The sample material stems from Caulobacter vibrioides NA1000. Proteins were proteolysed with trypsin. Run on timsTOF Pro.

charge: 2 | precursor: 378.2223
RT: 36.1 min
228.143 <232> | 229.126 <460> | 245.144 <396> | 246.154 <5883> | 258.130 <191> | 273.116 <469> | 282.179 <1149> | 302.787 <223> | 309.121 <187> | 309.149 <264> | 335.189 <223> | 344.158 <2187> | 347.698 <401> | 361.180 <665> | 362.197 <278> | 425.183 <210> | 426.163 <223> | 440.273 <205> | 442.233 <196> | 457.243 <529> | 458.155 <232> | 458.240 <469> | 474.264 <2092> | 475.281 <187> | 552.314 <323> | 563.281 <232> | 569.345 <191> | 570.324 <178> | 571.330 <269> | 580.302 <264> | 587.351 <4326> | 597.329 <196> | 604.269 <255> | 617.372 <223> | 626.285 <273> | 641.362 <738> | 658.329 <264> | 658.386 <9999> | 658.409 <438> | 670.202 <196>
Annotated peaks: 228.143 -> y2-H2O, 229.126 -> y2-NH3, 246.154 -> y2, 282.179 -> b3, 344.158 -> y3-NH3, 361.180 -> y3, 474.264 -> y4, 570.324 -> y5-NH3, 587.351 -> y5, 641.362 -> y6-NH3, 658.386 -> y6
Assignment: PALIDAR [0.98]
Chemical formula: C33H58N10O10; Intensity explained: 78%; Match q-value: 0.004; Species: Caulobacter vibrioides; Precursor neutral mass: 754.430 Da; Specificity: one end was not made by the enzyme; Stretches of unproven order: A6-R7